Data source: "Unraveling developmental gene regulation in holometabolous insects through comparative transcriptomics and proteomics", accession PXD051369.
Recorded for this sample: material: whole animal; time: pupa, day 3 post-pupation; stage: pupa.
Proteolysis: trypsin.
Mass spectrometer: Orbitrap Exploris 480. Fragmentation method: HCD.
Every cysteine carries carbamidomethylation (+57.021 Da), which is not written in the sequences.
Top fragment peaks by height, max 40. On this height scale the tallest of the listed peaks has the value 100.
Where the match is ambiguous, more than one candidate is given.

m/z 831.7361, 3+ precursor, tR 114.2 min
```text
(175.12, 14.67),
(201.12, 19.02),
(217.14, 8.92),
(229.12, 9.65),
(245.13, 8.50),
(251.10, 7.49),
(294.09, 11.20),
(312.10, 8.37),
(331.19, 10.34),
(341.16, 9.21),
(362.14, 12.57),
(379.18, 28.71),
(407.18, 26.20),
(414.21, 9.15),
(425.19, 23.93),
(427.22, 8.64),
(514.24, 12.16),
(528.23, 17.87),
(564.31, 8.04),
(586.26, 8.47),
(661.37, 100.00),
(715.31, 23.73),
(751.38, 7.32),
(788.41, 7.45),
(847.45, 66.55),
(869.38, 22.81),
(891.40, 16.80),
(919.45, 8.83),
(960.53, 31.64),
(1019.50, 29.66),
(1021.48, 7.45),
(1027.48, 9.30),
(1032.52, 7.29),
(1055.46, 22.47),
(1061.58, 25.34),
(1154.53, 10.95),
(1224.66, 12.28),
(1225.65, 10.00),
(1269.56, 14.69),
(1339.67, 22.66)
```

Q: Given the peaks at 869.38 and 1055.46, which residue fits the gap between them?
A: Gap 186.08: tryptophan (W), residue mass 186.08.

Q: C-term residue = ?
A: It is arginine (R).

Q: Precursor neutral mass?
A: With 1.00728 as the proton mass, (m/z − 1.00728) × 3 = 2492.186 Da.

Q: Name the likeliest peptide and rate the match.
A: YLHGDEPGWVDYTLWPFLER [0.99]

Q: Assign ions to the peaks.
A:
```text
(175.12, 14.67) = y1,
(201.12, 19.02) = unknown,
(217.14, 8.92) = PF-CO internal,
(229.12, 9.65) = unknown,
(245.13, 8.50) = PF internal,
(251.10, 7.49) = unknown,
(294.09, 11.20) = unknown,
(312.10, 8.37) = unknown,
(331.19, 10.34) = y5^2,
(341.16, 9.21) = PGW internal,
(362.14, 12.57) = unknown,
(379.18, 28.71) = unknown,
(407.18, 26.20) = unknown,
(414.21, 9.15) = b3,
(425.19, 23.93) = unknown,
(427.22, 8.64) = unknown,
(514.24, 12.16) = unknown,
(528.23, 17.87) = b9^2,
(564.31, 8.04) = unknown,
(586.26, 8.47) = b5,
(661.37, 100.00) = y5,
(715.31, 23.73) = b6,
(751.38, 7.32) = unknown,
(788.41, 7.45) = unknown,
(847.45, 66.55) = y6,
(869.38, 22.81) = b8,
(891.40, 16.80) = unknown,
(919.45, 8.83) = unknown,
(960.53, 31.64) = y7,
(1019.50, 29.66) = unknown,
(1021.48, 7.45) = unknown,
(1027.48, 9.30) = unknown,
(1032.52, 7.29) = unknown,
(1055.46, 22.47) = b9,
(1061.58, 25.34) = y8,
(1154.53, 10.95) = b10,
(1224.66, 12.28) = unknown,
(1225.65, 10.00) = unknown,
(1269.56, 14.69) = b11,
(1339.67, 22.66) = y10
```

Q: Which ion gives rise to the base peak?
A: The signal at m/z 661.37 corresponds to y5, namely the last 5 residues (PFLER), charge 1+.

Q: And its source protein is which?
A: Glutathione S-transferase omega 1 (692819, Q2F689), residues 158 to 177.

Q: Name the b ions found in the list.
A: b3, b5, b6, b8, b9, b10 and b11.